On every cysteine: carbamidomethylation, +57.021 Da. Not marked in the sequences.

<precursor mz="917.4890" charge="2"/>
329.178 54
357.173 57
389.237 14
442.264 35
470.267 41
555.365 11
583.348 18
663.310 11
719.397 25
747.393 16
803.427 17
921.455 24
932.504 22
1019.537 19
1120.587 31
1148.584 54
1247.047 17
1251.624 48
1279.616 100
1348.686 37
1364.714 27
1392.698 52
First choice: (+27.99)-NTLLIMTSNVGSSVIEK [likely] / NT(+27.99)LLIMTSNVGSSVIEK [unlikely]
The doubt is over which residue is modified.
Labelled peaks, taking the likeliest candidate: y3 +IEK at 389.237 | y7 at 719.397 | y9 +NV at 932.504 | y10 +S at 1019.537 | y11 +T at 1120.587 | y12 +M at 1251.624 | y13 +I at 1364.714 | b3 +(+27.99)-NTL at 357.173 | b4 +L at 470.267 | b5 +I at 583.348 | a3 at 329.178 | a4 at 442.264

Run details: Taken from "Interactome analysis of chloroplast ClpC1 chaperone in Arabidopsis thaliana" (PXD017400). Organism: Arabidopsis thaliana. Recorded for this sample: material: rosette leaf, StrepTactin affinity eluate. The enzyme used for digestion was trypsin. Instrument: Q Exactive.